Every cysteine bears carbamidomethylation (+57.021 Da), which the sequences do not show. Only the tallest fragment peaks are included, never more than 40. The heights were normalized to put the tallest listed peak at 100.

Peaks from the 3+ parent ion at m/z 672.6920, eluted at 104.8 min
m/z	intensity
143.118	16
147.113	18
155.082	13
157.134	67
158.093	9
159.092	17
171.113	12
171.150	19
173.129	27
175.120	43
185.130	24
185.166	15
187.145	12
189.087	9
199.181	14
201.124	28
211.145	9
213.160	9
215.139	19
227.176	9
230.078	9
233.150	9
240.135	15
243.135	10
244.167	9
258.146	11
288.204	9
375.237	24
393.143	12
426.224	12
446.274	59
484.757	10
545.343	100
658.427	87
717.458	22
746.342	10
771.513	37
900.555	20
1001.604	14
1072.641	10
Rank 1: AIYDNYGFATEIIVASIR (secure, 99%)
Modifications: none; Elemental formula: C93H142N22O28; Error: +8.8 ppm; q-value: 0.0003; Protein match: Probable transaldolase (fsaA, Q1Q794); Position in protein: 149-166
Ion assignments:
143.118	16	int. VA-CO
147.113	18	?
155.082	13	?
157.134	67	a2
158.093	9	y1-NH3
159.092	17	?
171.113	12	int. VA
171.150	19	?
173.129	27	int. SI-CO
175.120	43	y1
185.130	24	b2
185.166	15	int. IV-CO
187.145	12	?
189.087	9	?
199.181	14	int. II-CO
201.124	28	int. SI
211.145	9	?
213.160	9	int. IV
215.139	19	int. EI-CO
227.176	9	int. II
230.078	9	int. DN
233.150	9	?
240.135	15	int. VAS-H2O
243.135	10	int. EI
244.167	9	?
258.146	11	int. VAS
288.204	9	y2
375.237	24	y3
393.143	12	int. YDN
426.224	12	?
446.274	59	y4
484.757	10	?
545.343	100	y5
658.427	87	y6
717.458	22	?
746.342	10	?
771.513	37	y7
900.555	20	y8
1001.604	14	y9
1072.641	10	y10

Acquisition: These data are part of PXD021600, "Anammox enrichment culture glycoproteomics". The study covers Candidatus Kuenenia stuttgartensis and Candidatus Brocadia sapporoensis. The sample: material: enrichment culture biomass. Peptides were generated by digestion with trypsin. These are HCD spectra acquired on Q Exactive.